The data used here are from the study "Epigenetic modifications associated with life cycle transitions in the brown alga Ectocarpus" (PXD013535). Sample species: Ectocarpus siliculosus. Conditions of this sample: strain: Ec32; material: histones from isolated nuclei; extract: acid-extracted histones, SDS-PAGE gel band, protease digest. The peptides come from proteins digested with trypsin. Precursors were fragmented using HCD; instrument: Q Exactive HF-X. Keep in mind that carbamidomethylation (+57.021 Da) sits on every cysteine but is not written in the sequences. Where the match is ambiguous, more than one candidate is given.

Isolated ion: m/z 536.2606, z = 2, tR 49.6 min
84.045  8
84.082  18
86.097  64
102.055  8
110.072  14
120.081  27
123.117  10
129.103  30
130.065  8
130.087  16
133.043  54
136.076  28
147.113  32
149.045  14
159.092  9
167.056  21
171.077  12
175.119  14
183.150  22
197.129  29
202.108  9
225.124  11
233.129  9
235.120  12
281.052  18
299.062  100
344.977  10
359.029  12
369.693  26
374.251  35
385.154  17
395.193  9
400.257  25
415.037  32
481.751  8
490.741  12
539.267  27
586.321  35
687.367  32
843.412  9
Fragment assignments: y1 +K 147.113; y4 +GPV 400.257; y6 +GE 586.321; y7 +T 687.367; b2 +[Gln->pyro-Glu]-QL 225.124; b3 +C 385.154; y1-H2O 129.103; y1-NH3 130.087; a1 84.045; a2 197.129; imm(K-NH3) 84.082; imm(L/I) 86.097; imm(E) 102.055; imm(C(cam)) 133.043
Proposed peptide: [Gln->pyro-Glu]-QLCTGEGPVK [0.99]
Mods: cyclisation to pyroglutamate on the N-terminus; Elemental formula: C45H74N12O16S; Matched intensity: 43%; Bond coverage: 5 of 9; From protein: Peptidyl-prolyl cis-trans isomerase (Esi_0107_0076, D7FHE4); Protein positions: 53-62; Protein's organism: Ectocarpus siliculosus; Neutral mass: 1070.507 Da